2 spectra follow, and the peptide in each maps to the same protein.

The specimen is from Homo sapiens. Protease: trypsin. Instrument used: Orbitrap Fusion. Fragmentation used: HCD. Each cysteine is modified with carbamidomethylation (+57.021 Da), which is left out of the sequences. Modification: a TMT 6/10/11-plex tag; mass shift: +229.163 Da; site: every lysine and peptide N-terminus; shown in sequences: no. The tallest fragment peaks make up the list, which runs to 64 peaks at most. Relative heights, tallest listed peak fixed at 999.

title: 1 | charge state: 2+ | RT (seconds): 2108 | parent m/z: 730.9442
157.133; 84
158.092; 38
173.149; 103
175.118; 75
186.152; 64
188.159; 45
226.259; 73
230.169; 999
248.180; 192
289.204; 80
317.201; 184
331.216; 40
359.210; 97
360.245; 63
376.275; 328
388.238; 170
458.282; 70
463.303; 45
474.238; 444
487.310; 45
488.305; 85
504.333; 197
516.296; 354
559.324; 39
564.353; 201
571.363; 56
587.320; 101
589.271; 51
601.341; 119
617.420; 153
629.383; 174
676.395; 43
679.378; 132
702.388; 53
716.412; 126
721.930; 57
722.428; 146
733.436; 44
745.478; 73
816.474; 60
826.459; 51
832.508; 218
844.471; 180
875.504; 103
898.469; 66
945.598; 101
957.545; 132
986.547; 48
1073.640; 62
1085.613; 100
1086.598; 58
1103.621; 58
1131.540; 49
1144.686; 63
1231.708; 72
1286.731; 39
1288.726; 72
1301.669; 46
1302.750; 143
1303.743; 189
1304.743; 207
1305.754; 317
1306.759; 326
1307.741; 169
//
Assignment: SAQLSQLQK (99%)
Ion assignments:
m/z 230.169: whole tag
m/z 289.204: a1
m/z 317.201: b1
m/z 360.245: a2
m/z 376.275: y1
m/z 388.238: b2
m/z 487.310: y2-NH3
m/z 488.305: a3
m/z 504.333: y2
m/z 516.296: b3
m/z 617.420: y3
m/z 629.383: b4
m/z 716.412: b5
m/z 722.428: precursor-NH3^2+
m/z 745.478: y4
m/z 816.474: a6
m/z 826.459: b6-H2O
m/z 832.508: y5
m/z 844.471: b6
m/z 945.598: y6
m/z 957.545: b7
m/z 1073.640: y7
m/z 1085.613: b8
m/z 1144.686: y8

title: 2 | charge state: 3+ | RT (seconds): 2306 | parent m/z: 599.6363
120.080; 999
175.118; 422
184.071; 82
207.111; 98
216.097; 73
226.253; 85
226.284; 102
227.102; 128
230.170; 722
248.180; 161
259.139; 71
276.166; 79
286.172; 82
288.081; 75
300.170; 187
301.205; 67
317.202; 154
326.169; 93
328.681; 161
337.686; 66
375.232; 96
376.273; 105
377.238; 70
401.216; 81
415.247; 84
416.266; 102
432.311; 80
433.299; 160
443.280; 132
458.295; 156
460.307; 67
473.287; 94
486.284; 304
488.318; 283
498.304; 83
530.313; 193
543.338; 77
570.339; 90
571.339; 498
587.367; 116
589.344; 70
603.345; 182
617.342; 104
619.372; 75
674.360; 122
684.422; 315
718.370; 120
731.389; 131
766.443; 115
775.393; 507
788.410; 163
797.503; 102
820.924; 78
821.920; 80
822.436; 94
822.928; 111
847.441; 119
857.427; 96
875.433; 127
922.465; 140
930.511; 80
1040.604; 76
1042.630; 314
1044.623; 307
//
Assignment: SVGGSGGGSFGDN[Deamidated]LVTR (99%)
Ion assignments:
m/z 120.080: F immonium
m/z 175.118: y1
m/z 230.170: whole tag
m/z 259.139: y2-NH3
m/z 276.166: y2
m/z 288.081: int GDN[Deamidated]
m/z 317.202: b1
m/z 375.232: y3
m/z 416.266: b2
m/z 473.287: b3
m/z 488.318: y4
m/z 530.313: b4
m/z 589.344: a5
m/z 603.345: y5
m/z 617.342: b5
m/z 674.360: b6
m/z 718.370: y6
m/z 731.389: b7
m/z 775.393: y7
m/z 788.410: b8
m/z 847.441: a9
m/z 857.427: b9-H2O
m/z 875.433: b9
m/z 922.465: y8

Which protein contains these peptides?
Prelamin-A/C (LMNA, P02545).

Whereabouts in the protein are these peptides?
SAQLSQLQK (303-311), SVGGSGGGSFGDNLVTR (628-644).

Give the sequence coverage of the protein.
They cover 4% of the protein, 26 of its 664 residues.